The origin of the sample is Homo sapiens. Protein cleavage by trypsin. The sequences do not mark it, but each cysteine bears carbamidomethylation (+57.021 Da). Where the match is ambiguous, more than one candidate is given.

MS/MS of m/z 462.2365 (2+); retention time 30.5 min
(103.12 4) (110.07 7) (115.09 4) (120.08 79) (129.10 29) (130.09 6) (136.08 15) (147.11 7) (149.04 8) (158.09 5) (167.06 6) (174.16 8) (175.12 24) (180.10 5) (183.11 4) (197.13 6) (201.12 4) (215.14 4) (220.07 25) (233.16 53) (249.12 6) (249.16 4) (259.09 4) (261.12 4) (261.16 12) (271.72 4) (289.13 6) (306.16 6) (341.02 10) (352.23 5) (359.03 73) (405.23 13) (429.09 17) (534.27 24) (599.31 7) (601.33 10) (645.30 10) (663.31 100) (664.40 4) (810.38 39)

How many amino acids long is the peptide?
7 residues long.

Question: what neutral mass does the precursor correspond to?
922.458 Da, from (m/z − 1.00728) × 2.

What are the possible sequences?
LFEQ[Deamidated]VMR (almost certain)

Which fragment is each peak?
663.31,y5
120.08,Imm-F
233.16,a2
810.38,y6
175.12,y1
534.27,y4
405.23,y3
261.16,b2
645.30,y5-H2O
289.13,y2-NH3
306.16,y2
158.09,y1-NH3
259.09,EQ[Deamidated] internal

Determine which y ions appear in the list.
y1, y2, y3, y4, y5 and y6.

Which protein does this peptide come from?
Myeloperoxidase (MPO, P05164), residues 572 to 578.

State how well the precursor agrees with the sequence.
The error is +0.2 ppm relative to the theoretical m/z of 462.2364.

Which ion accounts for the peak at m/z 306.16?
The peak at m/z 306.16 belongs to y2, i.e. the last 2 residues (MR), charge 1+.